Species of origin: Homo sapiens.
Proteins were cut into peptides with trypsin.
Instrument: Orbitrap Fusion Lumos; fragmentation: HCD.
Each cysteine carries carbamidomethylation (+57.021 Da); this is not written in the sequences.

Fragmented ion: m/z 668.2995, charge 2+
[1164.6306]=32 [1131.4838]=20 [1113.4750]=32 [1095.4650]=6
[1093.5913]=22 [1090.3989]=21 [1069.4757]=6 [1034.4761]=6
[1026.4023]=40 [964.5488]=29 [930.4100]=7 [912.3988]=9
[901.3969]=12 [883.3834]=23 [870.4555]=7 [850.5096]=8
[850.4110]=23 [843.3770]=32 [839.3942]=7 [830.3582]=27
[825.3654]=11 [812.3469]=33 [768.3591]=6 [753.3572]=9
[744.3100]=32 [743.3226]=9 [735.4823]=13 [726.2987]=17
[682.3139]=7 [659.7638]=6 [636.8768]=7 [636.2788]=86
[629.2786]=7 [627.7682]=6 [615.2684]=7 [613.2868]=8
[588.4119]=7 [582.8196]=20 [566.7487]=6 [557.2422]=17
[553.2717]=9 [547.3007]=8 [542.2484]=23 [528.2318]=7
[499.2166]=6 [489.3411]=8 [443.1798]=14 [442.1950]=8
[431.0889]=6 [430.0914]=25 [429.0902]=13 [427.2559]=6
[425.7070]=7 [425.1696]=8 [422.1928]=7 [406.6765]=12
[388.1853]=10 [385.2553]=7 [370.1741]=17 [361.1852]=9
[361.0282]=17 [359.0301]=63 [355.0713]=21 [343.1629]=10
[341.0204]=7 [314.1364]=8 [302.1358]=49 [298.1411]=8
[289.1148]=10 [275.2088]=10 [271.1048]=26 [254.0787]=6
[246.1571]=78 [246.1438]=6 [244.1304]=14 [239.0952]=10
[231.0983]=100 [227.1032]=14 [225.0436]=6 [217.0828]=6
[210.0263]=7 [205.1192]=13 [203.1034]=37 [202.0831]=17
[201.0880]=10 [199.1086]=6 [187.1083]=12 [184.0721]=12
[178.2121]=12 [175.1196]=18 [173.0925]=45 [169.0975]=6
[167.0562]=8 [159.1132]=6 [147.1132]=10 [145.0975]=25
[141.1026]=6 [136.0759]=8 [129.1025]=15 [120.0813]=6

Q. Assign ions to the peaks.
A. 187.1083 is y2-18, 203.1034 is a2, 205.1192 is y2, 231.0983 is b2, 271.1048 is int. SNS-18, 289.1148 is int. SNS, 298.1411 is int. EAP, 302.1358 is b3, 314.1364 is int. PES, 388.1853 is y4-18, 443.1798 is int. PESE, 528.2318 is b5, 542.2484 is int. PESEV, 615.2684 is b6, 629.2786 is int. PESEVS, 726.2987 is b7-18, 744.3100 is b7, 825.3654 is b8-18, 843.3770 is b8, 912.3988 is b9-18, 930.4100 is b9, 1034.4761 is y10, 1113.4750 is b11-18, 1131.4838 is b11

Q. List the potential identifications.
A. TEAPESEVSNSVS (99%)

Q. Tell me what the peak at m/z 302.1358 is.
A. Peak at m/z 302.1358, assigned b3: the first 3 residues (TEA), charge 1+.

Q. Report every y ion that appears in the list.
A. y2 and y10.